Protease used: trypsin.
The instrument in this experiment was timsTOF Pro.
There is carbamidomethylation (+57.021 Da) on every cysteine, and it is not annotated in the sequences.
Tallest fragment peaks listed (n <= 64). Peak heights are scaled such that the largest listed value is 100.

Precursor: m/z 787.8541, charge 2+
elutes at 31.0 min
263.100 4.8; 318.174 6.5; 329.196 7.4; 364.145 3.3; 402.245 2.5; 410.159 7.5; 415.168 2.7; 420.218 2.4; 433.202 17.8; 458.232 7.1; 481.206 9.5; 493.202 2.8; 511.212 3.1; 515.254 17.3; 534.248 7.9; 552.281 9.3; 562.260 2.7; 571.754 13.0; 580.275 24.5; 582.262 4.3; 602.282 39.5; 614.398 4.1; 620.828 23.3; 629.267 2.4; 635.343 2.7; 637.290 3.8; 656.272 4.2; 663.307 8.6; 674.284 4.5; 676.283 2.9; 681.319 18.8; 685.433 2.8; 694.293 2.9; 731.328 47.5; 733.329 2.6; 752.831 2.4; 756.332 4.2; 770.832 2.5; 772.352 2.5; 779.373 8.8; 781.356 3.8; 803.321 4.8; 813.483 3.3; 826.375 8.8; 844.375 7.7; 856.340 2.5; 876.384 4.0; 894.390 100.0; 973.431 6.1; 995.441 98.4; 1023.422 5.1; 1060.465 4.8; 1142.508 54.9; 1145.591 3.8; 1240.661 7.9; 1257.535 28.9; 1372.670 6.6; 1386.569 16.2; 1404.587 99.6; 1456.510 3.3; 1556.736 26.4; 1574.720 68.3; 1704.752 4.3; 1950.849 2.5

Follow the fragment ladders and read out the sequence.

Charge 2+ and m/z 787.8541 put the neutral mass of the precursor at 1573.694 Da.

y ions read from the C-terminal end; the starting point is water plus a proton (19.018):
y 329.196: +310.178 = a gap, not read here
y 458.232: +129.036 = E
y 515.254: +57.022 = G
y 602.282: +87.028 = S
y 731.328: +129.046 = E
y 894.390: +163.062 = Y
y 995.441: +101.051 = T
y 1142.508: +147.067 = F
y 1257.535: +115.027 = D
y 1404.587: +147.052 = F
Step from the final y ion to the whole peptide (MH+): 170.11 = a mass that would fit A + V, or G + L/I

Take a proton (1.007) as the start and read the b series from the N-terminus:
b 318.174: +317.167 = a gap, not read here
b 433.202: +115.028 = D
b 580.275: +147.073 = F
b 681.319: +101.044 = T
b 844.375: +163.056 = Y
b 973.431: +129.056 = E
b 1060.465: +87.034 = S

Sequence with mass gaps: <170.11>FDFTYESGE<310.178>.

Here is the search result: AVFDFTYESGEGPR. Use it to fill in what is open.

AV weighs 170.106, for the gap of 170.11.
GPR weighs 310.175, for the gap of 310.178.
Whole peptide: calculated 1573.705 Da, measured 1573.694.

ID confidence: very high
Ion assignments: 263.100 [FD internal]; 318.174 [b_3]; 329.196 [y_3]; 364.145 [DFT internal]; 433.202 [b_4]; 458.232 [y_4]; 511.212 [FDFT internal]; 515.254 [y_5]; 552.281 [a_5]; 562.260 [b_5-H2O]; 571.754 [y_10(2+)]; 580.275 [b_5]; 602.282 [y_6]; 629.267 [y_11(2+)]; 663.307 [b_6-H2O]; 681.319 [b_6]; 694.293 [y_12-NH3(2+)]; 731.328 [y_7]; 826.375 [b_7-H2O]; 844.375 [b_7]; 876.384 [y_8-H2O]; 894.390 [y_8]; 973.431 [b_8]; 995.441 [y_9]; 1060.465 [b_9]; 1142.508 [y_10]; 1257.535 [y_11]; 1386.569 [y_12-H2O]; 1404.587 [y_12]